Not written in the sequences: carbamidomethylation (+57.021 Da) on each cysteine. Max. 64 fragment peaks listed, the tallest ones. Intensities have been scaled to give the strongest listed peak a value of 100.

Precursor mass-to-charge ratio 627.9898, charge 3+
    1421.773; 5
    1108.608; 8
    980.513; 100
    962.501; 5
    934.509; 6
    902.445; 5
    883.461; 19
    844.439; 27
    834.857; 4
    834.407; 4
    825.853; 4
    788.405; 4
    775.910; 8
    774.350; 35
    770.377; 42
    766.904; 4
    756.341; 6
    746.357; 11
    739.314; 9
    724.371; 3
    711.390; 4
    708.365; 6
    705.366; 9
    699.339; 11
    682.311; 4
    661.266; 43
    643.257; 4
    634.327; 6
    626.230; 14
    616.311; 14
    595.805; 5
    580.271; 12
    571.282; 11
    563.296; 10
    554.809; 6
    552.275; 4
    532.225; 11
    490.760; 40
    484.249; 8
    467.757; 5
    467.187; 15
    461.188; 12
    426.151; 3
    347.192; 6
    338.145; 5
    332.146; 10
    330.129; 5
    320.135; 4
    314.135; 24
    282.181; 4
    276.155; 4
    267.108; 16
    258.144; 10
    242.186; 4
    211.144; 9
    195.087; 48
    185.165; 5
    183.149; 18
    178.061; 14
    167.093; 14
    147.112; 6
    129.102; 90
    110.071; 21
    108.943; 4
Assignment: GHHEAEIKPLAQSHAT[Formyl]K
Conf.: uncertain
Other contenders: GHHEAELKPLAQSHAT[Formyl]K - uncertain
These differ only by I and L, which have the same mass.
Matched peaks (best match):
980.513 y9
129.102 y1-H2O
195.087 b2
661.266 b6
770.377 y7
490.760 y9++
774.350 b7
844.439 y15++
314.135 b3-H2O
110.071 immonium H
883.461 y8
183.149 internal PL-CO
267.108 internal HE
467.187 internal HEAE
167.093 a2
461.188 b4
571.282 y5
532.225 b5
746.357 a7
699.339 y6
563.296 y15+++
258.144 y2-H2O
332.146 b3
211.144 internal PL
484.249 y4
775.910 y14++
1108.608 y10
756.341 b7-H2O
347.192 y3
147.112 y1
554.809 y10++
634.327 internal PLAQSH
902.445 b8
962.501 y9-H2O
330.129 internal EAE
338.145 internal HEA
1421.773 y13
643.257 b6-H2O
242.186 internal IK
711.390 y13++
320.135 internal HEA-H2O
766.904 y14-H2O++
282.181 internal PLA
276.155 y2
682.311 y6-NH3

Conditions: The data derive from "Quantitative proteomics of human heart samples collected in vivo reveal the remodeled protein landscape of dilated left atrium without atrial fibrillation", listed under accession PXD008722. Species of origin: Homo sapiens. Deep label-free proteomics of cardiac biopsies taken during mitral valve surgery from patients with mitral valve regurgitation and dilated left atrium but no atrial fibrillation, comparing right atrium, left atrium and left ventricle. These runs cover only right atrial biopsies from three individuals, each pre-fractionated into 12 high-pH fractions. The sample: material: right atrium biopsy; clinical group: mitral valve regurgitation; fraction: 12. Enzyme: trypsin. Recorded with HCD fragmentation (instrument: Q Exactive).